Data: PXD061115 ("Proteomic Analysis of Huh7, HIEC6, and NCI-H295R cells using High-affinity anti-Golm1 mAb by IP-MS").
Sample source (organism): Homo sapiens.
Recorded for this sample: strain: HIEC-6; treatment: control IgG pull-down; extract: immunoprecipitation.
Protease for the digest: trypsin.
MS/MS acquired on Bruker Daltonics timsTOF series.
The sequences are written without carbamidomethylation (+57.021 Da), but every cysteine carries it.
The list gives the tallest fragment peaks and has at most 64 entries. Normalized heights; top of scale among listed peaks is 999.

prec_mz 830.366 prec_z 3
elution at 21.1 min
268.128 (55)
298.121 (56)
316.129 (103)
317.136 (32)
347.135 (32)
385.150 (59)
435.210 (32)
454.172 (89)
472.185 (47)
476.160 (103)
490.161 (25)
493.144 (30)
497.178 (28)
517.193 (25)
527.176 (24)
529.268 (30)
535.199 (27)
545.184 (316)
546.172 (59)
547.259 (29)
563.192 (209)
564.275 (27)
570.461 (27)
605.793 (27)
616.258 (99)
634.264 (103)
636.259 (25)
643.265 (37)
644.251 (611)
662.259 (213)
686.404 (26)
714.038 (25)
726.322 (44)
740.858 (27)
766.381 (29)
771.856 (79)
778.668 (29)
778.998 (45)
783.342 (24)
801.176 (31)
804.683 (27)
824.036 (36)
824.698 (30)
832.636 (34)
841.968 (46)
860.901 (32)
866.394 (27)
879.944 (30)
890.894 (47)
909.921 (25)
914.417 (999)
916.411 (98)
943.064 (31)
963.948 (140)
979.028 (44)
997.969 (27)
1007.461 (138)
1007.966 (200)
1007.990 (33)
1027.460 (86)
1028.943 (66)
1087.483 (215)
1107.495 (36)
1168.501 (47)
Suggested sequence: (ac)-LCCSVPTSPATTICSSDKFCR, 40%
Neutral mass: 2488.076 Da
Interpreted peaks: 298.12 b2-H2O; 316.13 b2; 317.14 y2-H2O; 347.14 int. CSV; 476.16 b3; 535.20 a4; 545.18 b4-H2O; 563.19 b4; 634.26 a5; 644.25 b5-H2O; 662.26 b5; 771.86 y13++; 778.67 y20+++; 779.00 y20+++ isotope; 824.70 parent-NH3+++; 914.42 y16++; 963.95 y17++; 1007.46 y18++; 1007.97 y18++ isotope; 1087.48 y19++